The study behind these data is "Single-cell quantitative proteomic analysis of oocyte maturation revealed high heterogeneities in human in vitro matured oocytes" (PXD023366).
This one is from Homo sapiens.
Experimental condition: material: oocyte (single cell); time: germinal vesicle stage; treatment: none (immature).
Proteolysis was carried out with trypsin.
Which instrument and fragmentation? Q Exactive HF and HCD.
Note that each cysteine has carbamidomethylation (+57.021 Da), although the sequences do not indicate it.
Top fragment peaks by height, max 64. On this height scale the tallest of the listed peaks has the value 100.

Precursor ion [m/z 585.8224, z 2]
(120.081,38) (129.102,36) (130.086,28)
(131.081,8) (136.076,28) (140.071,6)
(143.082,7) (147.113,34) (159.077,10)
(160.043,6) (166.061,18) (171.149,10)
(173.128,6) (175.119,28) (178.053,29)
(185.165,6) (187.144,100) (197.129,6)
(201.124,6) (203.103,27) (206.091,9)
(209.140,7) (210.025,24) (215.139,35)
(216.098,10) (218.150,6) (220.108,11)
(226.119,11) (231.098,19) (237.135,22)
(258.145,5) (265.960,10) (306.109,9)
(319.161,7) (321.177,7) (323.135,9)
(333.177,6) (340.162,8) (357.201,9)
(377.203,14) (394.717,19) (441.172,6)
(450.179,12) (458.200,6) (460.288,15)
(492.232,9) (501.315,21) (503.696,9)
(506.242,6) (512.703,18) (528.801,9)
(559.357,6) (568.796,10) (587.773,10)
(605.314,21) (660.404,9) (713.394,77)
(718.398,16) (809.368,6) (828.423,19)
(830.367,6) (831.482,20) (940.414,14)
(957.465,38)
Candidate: NPQLIIDTEK 99%
Mods: none
Molecular formula: C51H87N13O18
Calculated monoisotopic mass: 1169.6292 Da
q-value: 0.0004
Protein's organism: Homo sapiens
Neutral mass: 1169.630 Da
Fragment matches:
- 129.102: y1-H2O
- 130.086: y1-NH3
- 147.113: y1
- 258.145: y2-H2O
- 323.135: b3-NH3
- 340.162: b3
- 377.203: y3
- 492.232: y4
- 528.801: y9(2+)
- 605.314: y5
- 718.398: y6
- 831.482: y7
Probably mixed in: TLEDPDLNVR [z=2] - y1 175.119, b2 215.139, y4 501.315, y6 713.394, y7 828.423, y8 957.465